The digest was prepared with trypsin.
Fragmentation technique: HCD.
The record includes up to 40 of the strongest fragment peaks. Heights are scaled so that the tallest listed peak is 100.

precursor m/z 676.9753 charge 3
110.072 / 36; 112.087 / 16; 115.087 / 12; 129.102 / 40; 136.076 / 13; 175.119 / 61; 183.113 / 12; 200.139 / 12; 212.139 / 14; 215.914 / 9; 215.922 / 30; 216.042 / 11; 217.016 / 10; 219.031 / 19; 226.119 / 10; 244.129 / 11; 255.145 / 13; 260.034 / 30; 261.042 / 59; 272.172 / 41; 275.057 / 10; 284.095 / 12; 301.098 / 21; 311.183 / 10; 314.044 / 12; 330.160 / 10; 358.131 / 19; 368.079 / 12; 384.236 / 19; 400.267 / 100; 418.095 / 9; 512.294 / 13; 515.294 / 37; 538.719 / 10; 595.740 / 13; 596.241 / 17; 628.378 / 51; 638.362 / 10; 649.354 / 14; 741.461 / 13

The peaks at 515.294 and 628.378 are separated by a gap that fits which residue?
The residue mass of leucine or isoleucine (L/I) is 113.084, which matches the gap of 113.084.

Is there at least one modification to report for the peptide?
Yes: phosphorylation on S6 and phosphorylation on Y7.

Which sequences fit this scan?
INRQHS(+79.97)Y(+79.97)DNILDKPR
Certainty: 99%

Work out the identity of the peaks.
175.119: y1 | 272.172: y2 | 400.267: y3 | 515.294: y4 | 628.378: y5 | 741.461: y6 | 384.236: b3 | 512.294: b4 | 649.354: b5 | 255.145: y2-NH3 | 538.719: b8-H3PO4++ | 595.740: b9-H3PO4++ | 200.139: a2 | 244.129: internal-DK | 110.072: imm. H | 112.087: imm. R-NH3 | 136.076: imm. Y | 216.042: imm. Y(ph) | 596.241: b9-H3PO4++ iso1

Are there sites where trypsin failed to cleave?
Missed cleavages: 1; C-terminal to R3.